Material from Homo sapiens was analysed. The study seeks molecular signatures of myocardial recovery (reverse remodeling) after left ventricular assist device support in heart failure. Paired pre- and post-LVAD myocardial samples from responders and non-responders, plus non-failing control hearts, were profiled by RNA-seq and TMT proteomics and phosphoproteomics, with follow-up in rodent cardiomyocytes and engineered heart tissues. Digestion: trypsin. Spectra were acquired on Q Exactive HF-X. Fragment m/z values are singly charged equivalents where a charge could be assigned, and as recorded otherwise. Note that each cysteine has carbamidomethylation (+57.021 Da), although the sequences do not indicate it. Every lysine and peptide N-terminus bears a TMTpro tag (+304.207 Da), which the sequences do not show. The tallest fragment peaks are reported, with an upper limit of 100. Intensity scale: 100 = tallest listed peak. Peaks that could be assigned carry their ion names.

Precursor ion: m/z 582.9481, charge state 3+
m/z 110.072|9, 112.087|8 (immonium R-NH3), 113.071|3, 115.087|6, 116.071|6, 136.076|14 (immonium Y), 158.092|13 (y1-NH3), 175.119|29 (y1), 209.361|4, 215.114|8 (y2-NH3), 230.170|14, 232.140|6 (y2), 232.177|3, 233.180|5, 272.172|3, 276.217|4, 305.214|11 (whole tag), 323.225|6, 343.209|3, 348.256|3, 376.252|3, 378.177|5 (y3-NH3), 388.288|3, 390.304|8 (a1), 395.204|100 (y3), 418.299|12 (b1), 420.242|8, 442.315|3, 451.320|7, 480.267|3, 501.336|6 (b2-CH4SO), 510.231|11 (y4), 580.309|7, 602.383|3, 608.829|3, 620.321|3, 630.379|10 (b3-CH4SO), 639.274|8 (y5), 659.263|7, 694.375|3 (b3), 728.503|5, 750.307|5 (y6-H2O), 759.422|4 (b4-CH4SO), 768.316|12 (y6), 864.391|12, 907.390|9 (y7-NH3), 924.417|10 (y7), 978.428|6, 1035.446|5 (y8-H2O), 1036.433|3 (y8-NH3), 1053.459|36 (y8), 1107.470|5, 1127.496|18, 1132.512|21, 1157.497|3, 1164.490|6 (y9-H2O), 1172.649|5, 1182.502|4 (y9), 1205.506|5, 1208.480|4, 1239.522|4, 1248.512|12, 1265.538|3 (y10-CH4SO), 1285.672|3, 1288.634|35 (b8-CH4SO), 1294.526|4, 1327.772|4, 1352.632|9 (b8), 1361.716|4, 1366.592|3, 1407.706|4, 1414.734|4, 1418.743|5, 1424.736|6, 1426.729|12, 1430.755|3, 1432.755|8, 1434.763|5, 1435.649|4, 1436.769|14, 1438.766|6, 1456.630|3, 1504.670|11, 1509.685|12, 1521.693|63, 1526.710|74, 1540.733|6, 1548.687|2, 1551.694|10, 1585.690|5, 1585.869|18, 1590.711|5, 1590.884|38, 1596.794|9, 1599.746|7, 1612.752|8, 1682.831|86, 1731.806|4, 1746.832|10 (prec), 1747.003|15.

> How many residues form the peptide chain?
Its length is 11 residues.

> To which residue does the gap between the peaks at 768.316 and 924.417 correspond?
For a gap of 156.101, the match is arginine (R), with residue mass 156.101.

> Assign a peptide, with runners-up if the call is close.
LM[Oxidation]EEREEDYGR, confident, 99%

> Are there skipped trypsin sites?
n = 1; after R5.

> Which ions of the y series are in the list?
y1, y2, y3, y4, y5, y6, y7, y8 and y9.

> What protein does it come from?
Serine/threonine/tyrosine-interacting-like protein 2 (STYXL2, Q5VZP5), residues 278 to 288.